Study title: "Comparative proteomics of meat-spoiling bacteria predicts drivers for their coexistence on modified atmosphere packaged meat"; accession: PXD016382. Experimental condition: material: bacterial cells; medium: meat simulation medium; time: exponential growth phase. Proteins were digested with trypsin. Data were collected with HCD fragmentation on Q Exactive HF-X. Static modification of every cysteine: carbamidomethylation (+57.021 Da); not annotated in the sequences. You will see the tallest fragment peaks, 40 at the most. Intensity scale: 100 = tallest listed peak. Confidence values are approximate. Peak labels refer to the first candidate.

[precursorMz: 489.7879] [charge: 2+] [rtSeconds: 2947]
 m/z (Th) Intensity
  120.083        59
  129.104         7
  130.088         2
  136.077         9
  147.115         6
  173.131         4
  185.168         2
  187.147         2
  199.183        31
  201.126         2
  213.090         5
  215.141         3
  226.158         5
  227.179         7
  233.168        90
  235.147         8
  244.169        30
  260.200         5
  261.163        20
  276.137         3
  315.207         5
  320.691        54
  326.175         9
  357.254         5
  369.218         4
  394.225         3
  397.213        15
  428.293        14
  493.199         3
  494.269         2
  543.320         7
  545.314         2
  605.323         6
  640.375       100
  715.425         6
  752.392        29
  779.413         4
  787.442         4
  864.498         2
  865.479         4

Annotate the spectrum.
y1 +K: 147.115
y2 +L: 260.200
y5 +SEE: 605.323
y6 +F: 752.392
y7 +I: 865.479
b2 +LI: 227.179
y1-H2O: 129.104
y1-NH3: 130.088
a2: 199.183
int. FSEE: 493.199
imm F: 120.083

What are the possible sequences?
1) LIFSEELK 99%

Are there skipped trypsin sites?
Missed cleavages: none.

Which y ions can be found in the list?
y1, y2, y5, y6 and y7.

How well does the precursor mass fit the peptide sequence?
We calculate m/z 489.7790, so the error is +18.3 ppm.

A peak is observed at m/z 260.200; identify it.
The peak at m/z 260.200 is the ion y2, which here means the last 2 residues (LK), charge 1+.